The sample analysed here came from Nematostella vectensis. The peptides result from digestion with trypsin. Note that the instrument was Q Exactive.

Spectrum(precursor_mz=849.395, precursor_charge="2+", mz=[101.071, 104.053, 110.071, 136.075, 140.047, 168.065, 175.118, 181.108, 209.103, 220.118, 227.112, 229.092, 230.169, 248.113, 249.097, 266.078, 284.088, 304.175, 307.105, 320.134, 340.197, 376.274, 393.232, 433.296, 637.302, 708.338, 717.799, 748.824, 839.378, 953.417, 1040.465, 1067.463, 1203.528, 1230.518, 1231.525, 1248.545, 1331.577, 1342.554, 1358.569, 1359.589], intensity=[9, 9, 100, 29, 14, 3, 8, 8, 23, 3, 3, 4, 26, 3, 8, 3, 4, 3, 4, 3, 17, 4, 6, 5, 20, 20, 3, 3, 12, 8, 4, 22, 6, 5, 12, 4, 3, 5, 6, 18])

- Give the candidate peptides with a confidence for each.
  (+229.16)-YEDAMNNYQHAL 99%

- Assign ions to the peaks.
  imm Q at 101.07; imm M at 104.05; imm H at 110.07; imm Y at 136.08; internal HA-28 at 181.11; internal HA at 209.10; internal NN at 229.09; whole tag at 230.17; y3 at 340.20; b1 at 393.23; b3 at 637.30; b4 at 708.34; b5 at 839.38; b6 at 953.42; b7 at 1067.46; b8 at 1230.52

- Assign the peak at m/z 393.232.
  m/z 393.232 is due to b1, that is, the first residue (Y), charge 1+.

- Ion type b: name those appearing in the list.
  b1, b3, b4, b5, b6, b7 and b8.